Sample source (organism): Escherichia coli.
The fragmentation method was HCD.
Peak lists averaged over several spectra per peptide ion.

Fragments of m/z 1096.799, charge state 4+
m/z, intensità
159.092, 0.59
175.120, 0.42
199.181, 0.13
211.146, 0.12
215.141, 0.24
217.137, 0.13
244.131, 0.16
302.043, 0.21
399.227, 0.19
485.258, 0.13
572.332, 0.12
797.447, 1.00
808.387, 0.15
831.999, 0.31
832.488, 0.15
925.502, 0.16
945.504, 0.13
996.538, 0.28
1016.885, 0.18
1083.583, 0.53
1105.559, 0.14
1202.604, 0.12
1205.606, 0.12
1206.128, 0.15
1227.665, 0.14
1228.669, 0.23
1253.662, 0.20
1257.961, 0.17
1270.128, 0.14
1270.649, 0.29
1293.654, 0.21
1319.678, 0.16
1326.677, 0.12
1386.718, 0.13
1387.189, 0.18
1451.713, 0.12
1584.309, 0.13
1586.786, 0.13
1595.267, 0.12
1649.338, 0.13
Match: ALWNQPAGHLEADETLVEAAARELWEETGISAQPQHFIR
Posterior probability: 0.90
Calculated mass: 4383.1672 Da
Matched intensity: 63%
Stretches of unproven order: A1-N4, P6-E11, A12-L16, A19-L24, E26-T28, G29-I30, P34-Q35, H36-I38
Peak assignments: 159.09 = immonium W; 175.12 = y1; 215.14 = TL internal; 399.23 = y6^2+; 485.26 = b4; 572.33 = y4; 797.45 = y6; 808.39 = b15-H2O^2+; 925.50 = y7; 996.54 = y8; 1083.58 = y9; 1205.61 = y21^2+; 1253.66 = y11; 1257.96 = y34^3+; 1270.13 = y22^2+; 1270.65 = b12-H2O; 1293.65 = b24^2+; 1319.68 = y23^2+; 1386.72 = b25^2+; 1584.31 = y28^2+